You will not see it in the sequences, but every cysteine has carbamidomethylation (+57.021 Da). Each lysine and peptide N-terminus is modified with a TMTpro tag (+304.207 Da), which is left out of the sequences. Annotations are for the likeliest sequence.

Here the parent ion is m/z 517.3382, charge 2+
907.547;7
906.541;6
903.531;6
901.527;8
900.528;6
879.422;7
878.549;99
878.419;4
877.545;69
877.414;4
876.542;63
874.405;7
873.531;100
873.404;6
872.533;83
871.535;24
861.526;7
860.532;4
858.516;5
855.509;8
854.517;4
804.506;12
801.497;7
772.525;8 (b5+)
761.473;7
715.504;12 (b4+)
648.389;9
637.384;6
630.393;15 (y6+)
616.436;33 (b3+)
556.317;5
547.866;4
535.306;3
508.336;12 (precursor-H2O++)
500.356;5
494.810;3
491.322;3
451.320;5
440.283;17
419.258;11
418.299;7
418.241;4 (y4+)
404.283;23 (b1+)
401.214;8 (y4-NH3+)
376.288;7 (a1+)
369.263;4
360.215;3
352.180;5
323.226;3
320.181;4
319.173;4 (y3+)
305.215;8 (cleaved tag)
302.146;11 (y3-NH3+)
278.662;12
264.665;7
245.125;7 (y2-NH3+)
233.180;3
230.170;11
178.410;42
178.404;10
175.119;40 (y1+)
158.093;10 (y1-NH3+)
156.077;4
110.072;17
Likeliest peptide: VIVVGSR
Match probability: 95%
Also possible: none
PTMs: only the fixed ones; Elemental formula: C40[13C]7H85N11[15N]2O12; Calculated mass: 1032.6616 Da; Mass error: +0.2 ppm; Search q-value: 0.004; From protein: Quinone oxidoreductase (CRYZ, Q08257); Taxon: Homo sapiens; Precursor neutral mass: 1032.662 Da; Order not shown by the fragments: I2-V3

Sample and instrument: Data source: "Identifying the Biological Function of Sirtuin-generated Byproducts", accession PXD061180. Source species: Homo sapiens. Conditions of this sample: strain: HCT116; material: cell lysate; extract: soluble fraction after 48-58 °C heat gradient; multiplexed treatments: water control, O-acetyl-ADP-ribose, ADP-ribose, nicotinamide, NAD, AMP (1 mM each). Protease for the digest: trypsin. Acquisition: HCD on Orbitrap Fusion Lumos.